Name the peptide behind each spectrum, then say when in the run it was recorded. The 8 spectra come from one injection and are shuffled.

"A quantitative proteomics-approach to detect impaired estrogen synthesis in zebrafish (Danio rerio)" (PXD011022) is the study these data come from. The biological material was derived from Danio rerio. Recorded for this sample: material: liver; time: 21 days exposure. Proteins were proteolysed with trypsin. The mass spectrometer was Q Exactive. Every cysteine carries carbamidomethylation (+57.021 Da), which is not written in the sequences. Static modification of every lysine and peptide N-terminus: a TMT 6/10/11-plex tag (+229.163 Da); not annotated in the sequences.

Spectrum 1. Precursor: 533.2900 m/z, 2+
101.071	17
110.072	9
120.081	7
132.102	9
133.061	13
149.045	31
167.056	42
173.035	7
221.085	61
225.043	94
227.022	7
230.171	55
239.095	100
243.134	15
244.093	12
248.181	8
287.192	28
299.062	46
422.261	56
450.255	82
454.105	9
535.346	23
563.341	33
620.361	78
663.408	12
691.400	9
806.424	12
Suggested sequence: GYIGADQL (confidence 99%)
Assigned peaks: y1 132.102 | b1 287.192 | b2 450.255 | b3 563.341 | b4 620.361 | b5 691.400 | b6 806.424 | y2-NH3 243.134 | a2 422.261 | a3 535.346 | a5 663.408 | int GAD 244.093 | Imm-Q 101.071 | intact tag 230.171
Retention time: 38.3 min

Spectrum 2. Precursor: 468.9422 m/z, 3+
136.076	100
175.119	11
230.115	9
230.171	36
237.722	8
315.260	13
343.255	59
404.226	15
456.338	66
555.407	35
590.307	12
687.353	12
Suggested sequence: LIVYPWTQR (confidence 99%)
Assigned peaks: y1 175.119 | y3 404.226 | y4 590.307 | y5 687.353 | b1 343.255 | b2 456.338 | b3 555.407 | a1 315.260 | int TQ 230.115 | Imm-Y 136.076 | intact tag 230.171
Retention time: 77.0 min

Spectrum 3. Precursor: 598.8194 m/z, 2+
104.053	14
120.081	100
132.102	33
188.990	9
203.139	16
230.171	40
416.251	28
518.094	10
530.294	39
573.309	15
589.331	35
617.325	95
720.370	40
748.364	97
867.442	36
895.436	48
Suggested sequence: WNSMFVAL (confidence 99%)
Assigned peaks: y1 132.102 | y2 203.139 | b1 416.251 | b2 530.294 | b3 617.325 | b4 748.364 | b5 895.436 | a3 589.331 | a4 720.370 | a5 867.442 | Imm-M 104.053 | Imm-F 120.081 | intact tag 230.171
Retention time: 119.9 min

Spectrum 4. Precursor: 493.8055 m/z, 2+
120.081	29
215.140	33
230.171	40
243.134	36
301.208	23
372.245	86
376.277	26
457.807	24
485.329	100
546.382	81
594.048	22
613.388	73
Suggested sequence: AALQELL (confidence 90%)
Assigned peaks: b1 301.208 | b2 372.245 | b3 485.329 | b4 613.388 | int EL-CO 215.140 | int EL 243.134 | intact tag 230.171
Retention time: 81.0 min

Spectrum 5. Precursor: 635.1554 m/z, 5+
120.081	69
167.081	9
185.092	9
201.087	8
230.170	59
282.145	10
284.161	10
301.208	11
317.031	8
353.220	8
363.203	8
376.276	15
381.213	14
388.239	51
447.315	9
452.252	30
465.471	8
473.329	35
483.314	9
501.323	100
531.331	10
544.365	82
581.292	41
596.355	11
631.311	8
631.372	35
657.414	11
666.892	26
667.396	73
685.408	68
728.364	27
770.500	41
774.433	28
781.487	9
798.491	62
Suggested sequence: ASIPSLPPSVAEFVSGAAAECKPAK (confidence 99%)
Assigned peaks: y1 376.276 | y2 447.315 | y3 544.365 | y5^2+ 531.331 | y7^2+ 631.372 | y8^2+ 666.892 | y11^2+ 774.433 | b1 301.208 | b2 388.239 | b3 501.323 | b5 685.408 | b6 798.491 | b3-H2O 483.314 | b5-H2O 667.396 | a3 473.329 | a5 657.414 | a6 770.500 | int PS-H2O 167.081 | int PS 185.092 | int AE 201.087 | int PPS 282.145 | int PSV 284.161 | int PPSV 381.213 | int PPSVA 452.252 | int PPSVAE 581.292 | int PSVAEF 631.311 | Imm-F 120.081 | intact tag 230.170
Retention time: 102.3 min

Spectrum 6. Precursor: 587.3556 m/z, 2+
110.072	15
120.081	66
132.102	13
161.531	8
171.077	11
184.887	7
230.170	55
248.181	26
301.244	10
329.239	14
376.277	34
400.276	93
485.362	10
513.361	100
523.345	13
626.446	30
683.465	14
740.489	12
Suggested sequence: VAIIGGGTSGL (confidence 99%)
Assigned peaks: y1 132.102 | b1 329.239 | b2 400.276 | b3 513.361 | b4 626.446 | b5 683.465 | b6 740.489 | a1 301.244 | a3 485.362 | intact tag 230.170
Retention time: 56.4 min

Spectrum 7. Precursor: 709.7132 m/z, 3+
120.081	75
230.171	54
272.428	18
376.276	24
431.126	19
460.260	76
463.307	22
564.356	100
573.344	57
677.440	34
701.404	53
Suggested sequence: TEIQQNGSDFTITSK (confidence 99%)
Assigned peaks: y1 376.276 | y2 463.307 | y3 564.356 | y4 677.440 | b2 460.260 | b3 573.344 | b4 701.404 | Imm-F 120.081 | intact tag 230.171
Retention time: 32.8 min

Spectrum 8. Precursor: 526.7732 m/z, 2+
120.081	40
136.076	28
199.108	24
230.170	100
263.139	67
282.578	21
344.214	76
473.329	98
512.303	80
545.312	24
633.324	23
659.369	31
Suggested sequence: NPAFMPF (confidence 98%)
Assigned peaks: y2 263.139 | b1 344.214 | b3 512.303 | b4 659.369 | Imm-F 120.081 | intact tag 230.170
Retention time: 84.5 min